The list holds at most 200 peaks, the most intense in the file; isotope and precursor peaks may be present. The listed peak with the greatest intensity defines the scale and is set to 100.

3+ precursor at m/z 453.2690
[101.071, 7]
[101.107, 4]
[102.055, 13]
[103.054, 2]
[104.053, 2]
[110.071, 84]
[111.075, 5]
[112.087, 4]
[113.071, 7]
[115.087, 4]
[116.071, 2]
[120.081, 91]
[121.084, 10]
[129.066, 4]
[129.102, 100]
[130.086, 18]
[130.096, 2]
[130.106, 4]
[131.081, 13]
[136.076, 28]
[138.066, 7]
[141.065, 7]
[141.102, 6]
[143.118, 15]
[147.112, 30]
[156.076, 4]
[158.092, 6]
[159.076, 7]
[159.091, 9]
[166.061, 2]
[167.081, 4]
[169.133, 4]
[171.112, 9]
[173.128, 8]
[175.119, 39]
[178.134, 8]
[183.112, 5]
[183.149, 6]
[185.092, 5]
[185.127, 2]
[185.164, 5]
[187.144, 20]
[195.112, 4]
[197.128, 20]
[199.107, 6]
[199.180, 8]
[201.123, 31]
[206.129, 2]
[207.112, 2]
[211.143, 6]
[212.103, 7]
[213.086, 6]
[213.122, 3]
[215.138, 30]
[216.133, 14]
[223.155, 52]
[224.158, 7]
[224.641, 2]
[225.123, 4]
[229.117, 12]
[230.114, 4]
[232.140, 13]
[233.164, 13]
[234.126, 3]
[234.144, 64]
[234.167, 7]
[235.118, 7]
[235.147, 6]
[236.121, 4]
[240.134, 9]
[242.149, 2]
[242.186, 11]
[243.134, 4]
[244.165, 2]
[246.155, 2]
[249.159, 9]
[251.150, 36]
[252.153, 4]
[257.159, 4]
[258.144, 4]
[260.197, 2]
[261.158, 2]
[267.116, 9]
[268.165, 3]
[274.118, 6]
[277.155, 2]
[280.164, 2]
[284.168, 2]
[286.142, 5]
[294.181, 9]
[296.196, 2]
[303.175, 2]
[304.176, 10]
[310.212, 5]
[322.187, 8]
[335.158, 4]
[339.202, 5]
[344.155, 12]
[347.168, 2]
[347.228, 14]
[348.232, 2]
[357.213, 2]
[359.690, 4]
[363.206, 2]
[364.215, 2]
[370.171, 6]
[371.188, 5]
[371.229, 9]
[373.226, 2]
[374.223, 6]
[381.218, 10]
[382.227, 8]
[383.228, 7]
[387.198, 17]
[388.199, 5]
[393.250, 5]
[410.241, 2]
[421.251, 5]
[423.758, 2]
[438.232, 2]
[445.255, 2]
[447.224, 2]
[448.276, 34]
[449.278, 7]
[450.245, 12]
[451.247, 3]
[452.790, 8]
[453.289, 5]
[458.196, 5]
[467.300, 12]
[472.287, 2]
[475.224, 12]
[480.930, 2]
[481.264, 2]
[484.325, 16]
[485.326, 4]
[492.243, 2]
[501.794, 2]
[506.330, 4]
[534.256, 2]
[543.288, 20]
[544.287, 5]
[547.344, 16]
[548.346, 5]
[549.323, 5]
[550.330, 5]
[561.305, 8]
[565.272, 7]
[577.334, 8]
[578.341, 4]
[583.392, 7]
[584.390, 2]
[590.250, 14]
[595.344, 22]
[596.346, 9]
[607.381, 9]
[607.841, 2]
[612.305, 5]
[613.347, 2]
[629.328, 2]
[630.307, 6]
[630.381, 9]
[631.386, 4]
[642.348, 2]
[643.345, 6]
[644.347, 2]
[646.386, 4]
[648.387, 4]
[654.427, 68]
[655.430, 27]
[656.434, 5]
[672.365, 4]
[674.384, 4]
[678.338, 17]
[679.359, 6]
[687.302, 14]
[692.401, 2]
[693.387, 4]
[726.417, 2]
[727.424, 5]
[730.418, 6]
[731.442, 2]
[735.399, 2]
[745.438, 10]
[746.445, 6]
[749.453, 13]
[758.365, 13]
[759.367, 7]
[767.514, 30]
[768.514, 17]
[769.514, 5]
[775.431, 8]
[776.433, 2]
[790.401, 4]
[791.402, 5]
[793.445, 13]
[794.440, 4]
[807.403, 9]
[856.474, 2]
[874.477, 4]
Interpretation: ELIKEPTVTISK
Assignment confidence: 0.99
Elemental formula: C61H108N14O20
Calculated mass: 1356.7864 Da
Precursor mass error: -0.9 ppm
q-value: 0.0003
From protein: Thioredoxin domain-containing protein 5 homolog (prtp, Q9VYV3)
Species: Drosophila melanogaster
Order taken from the database: E1-L2, K4-E5
Assigned peaks: y1-H2O = 129.102 | y2 = 234.144 | y4 = 448.276 | y1 = 147.112 | a2 = 215.138 | b5-H2O = 595.344 | y1-NH3 = 130.086 | y5 = 547.344 | y3 = 347.228 | y2-H2O = 216.133 | b7-H2O = 793.445 | a1 = 102.055 | y7 = 745.438 | y6-H2O = 630.381 | b5-H2O isotope = 596.346 | y4 isotope = 449.278 | y7 isotope = 746.445 | y2 isotope = 235.147 | y5 isotope = 548.346 | y6-H2O isotope = 631.386 | y1-H2O isotope = 130.106 | b2 = 243.134 | y6 = 648.387 | imm. K = 101.107 | b2-H2O = 225.123 | b6-H2O = 692.401 | y9++ = 501.794 | y8-H2O = 856.474 | y4++ = 224.641 | y3 isotope = 348.232 | y7++ = 373.226

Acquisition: The material is from Drosophila melanogaster. Proteolytic enzyme: trypsin. Acquired on Q Exactive with HCD.